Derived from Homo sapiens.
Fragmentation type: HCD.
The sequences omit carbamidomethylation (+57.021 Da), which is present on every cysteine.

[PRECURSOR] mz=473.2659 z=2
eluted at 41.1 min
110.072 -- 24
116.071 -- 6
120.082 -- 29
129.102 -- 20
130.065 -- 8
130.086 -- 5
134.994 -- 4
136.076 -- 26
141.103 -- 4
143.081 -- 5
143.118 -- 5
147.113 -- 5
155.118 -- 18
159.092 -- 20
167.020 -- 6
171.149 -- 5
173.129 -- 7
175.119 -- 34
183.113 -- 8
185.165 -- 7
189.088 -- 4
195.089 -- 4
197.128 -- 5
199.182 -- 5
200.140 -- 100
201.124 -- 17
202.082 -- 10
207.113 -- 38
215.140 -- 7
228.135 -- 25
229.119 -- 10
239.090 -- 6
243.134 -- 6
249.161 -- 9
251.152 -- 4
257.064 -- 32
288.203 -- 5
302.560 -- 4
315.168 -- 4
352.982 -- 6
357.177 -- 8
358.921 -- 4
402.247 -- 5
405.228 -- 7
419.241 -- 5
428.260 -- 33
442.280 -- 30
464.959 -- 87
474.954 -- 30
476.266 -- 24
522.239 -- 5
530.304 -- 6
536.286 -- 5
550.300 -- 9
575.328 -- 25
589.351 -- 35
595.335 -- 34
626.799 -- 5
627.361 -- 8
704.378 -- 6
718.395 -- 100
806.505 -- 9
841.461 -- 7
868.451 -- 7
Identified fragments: y1 at 175.119, a2 at 200.140, b2 at 228.135, b3 at 357.177, y3 at 405.228, y4 at 476.266, y5 at 589.351, y6 at 718.395
Sequences that fit: {"NIELAVMR": 0.70, "(carb)-LAELGMLR": 0.05}
Observed mass: 944.517 Da